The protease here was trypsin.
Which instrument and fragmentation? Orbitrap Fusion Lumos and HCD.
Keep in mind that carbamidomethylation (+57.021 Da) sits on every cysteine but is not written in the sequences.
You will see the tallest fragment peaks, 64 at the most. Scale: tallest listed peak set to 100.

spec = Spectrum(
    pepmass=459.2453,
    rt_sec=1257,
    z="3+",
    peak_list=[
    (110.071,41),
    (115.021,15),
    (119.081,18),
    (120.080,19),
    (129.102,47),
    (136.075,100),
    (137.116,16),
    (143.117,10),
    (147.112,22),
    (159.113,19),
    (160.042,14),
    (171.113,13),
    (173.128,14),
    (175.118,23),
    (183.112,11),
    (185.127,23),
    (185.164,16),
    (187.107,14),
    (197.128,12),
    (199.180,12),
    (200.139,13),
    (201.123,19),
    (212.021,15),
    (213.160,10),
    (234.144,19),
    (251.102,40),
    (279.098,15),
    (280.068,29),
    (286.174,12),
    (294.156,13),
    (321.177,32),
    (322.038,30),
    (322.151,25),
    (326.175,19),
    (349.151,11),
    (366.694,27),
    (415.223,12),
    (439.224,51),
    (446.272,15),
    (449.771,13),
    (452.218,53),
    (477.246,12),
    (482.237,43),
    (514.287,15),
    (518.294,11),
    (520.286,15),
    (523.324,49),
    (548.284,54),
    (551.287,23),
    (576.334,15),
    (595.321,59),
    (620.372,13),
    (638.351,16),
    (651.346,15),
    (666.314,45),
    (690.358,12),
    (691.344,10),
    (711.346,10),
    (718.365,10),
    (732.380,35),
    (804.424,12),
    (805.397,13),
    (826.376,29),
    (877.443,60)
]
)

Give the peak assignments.
185.127 is y1 +R(+10), 286.174 is y2 +T, 415.223 is y3 +E, 514.287 is y4 +V, 651.346 is y5 +H, 326.175 is y5^2, 877.443 is y7 +PE, 439.224 is y7^2, 110.071 is H immonium

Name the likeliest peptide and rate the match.
TQGLVPEHVETR(+10) (almost certain)

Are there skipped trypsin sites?
Missed sites: 0.

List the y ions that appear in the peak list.
y1, y2, y3, y4, y5 and y7.